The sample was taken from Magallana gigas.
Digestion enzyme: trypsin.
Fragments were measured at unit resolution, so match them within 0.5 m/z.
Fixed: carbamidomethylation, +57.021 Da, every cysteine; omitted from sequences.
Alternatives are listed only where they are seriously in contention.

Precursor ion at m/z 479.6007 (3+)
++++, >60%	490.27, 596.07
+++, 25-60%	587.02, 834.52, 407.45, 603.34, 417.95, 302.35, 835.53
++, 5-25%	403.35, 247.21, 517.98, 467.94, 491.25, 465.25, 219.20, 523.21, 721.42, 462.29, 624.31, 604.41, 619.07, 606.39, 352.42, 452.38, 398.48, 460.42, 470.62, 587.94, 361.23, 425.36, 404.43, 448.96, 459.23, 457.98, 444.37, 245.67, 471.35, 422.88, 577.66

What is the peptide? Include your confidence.
VFYLTPLLSNNR [secure, 99%]

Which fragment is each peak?
403.35: y3
490.27: y4
245.67: y4(2+)
603.34: y5
302.35: y5(2+)
407.45: y7(2+)
457.98: y8(2+)
596.07: y10(2+)
247.21: b2
523.21: b4
624.31: b5
721.42: b6
361.23: b6(2+)
834.52: b7
417.95: b7(2+)
517.98: b9(2+)
398.48: y7-H2O(2+)
448.96: y8-H2O(2+)
587.02: y10-H2O(2+)
606.39: b5-H2O
352.42: b6-H2O(2+)
219.20: a2
404.43: y3 isotope
491.25: y4 isotope
604.41: y5 isotope
835.53: b7 isotope

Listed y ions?
y3, y4, y5, y7, y8 and y10.

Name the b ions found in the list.
b2, b4, b5, b6, b7 and b9.

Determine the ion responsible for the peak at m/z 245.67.
The ion y4(2+) gives the peak at m/z 245.67; it corresponds to the last 4 residues (SNNR), charge 2+.

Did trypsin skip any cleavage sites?
Missed cleavages: none.